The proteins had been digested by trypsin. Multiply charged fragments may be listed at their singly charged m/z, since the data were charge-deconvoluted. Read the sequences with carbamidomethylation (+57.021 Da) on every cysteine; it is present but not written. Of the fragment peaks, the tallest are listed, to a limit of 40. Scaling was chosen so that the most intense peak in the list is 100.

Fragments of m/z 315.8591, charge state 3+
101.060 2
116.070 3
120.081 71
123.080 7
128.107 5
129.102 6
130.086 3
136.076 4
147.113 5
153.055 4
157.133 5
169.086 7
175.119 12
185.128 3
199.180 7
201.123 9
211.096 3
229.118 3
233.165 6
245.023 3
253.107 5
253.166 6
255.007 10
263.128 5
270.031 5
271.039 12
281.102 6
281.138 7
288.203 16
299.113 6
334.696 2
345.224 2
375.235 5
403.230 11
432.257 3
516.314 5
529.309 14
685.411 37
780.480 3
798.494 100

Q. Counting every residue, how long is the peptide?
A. Its length is 8 residues.

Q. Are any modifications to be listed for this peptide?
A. The answer is no.

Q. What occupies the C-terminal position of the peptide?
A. Residue: arginine (R).

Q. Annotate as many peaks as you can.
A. F immonium (120.081), y1 (175.119), a2 (233.165), y2 (288.203), y6-NH3++ (334.696), y3 (345.224), y4 (432.257), y5 (529.309), y6 (685.411), y7-H2O (780.480), y7 (798.494)

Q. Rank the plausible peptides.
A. FIRPSGLR, probability 99%

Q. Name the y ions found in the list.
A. y1, y2, y3, y4, y5, y6 and y7.

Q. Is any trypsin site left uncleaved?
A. Zero missed sites.